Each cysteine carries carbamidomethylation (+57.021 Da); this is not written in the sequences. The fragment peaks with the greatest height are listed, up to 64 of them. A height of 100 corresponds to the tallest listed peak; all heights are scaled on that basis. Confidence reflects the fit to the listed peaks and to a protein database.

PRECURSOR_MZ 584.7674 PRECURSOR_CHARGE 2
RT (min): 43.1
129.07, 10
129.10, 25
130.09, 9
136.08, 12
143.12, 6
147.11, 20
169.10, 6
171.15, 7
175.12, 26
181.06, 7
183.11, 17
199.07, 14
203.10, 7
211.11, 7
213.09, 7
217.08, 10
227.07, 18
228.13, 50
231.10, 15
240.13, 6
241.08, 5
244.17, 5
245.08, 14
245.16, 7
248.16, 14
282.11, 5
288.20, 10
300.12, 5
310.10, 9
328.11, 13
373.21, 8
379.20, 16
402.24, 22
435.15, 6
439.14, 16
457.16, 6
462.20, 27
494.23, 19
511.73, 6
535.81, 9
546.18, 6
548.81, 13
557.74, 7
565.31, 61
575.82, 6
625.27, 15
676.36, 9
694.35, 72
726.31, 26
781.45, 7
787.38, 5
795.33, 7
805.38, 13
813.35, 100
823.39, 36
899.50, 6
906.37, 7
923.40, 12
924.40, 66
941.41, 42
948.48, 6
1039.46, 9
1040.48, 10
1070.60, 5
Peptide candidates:
  GAVQSTMDMTK (confidence 99%)
Mods: none; Chemical formula: C46H81N13O18S2; Calculated monoisotopic mass: 1167.5264 Da; Precursor mass error: -5.3 ppm; Explained intensity: 39%; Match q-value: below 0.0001; Neutral mass: 1167.520 Da
Ions assigned:
ion	m/z
y1	147.11
y2	248.16
y3	379.20
y4	494.23
y5	625.27
y6	726.31
y7	813.35
y8	941.41
y9	1040.48
b2	129.07
b3	228.13
y1-18	129.10
y1-17	130.09
y8-18	923.40
y8-18^2	462.20
y9-18^2	511.73
internal STMD	435.15
Probable second peptide in the scan: EDTEEYNLR [z=2] - y1 175.12, b2 245.08, y2 288.20, y3 402.24, y4 565.31, y5 694.35, y6 823.39, y8 1039.46

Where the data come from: Sample species: Cricetulus griseus. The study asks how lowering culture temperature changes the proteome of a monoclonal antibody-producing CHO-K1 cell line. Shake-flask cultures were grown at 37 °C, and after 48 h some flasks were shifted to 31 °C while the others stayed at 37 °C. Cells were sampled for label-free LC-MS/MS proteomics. The proteins had been digested by trypsin. Tandem mass spectra were obtained on Orbitrap Eclipse by means of HCD fragmentation.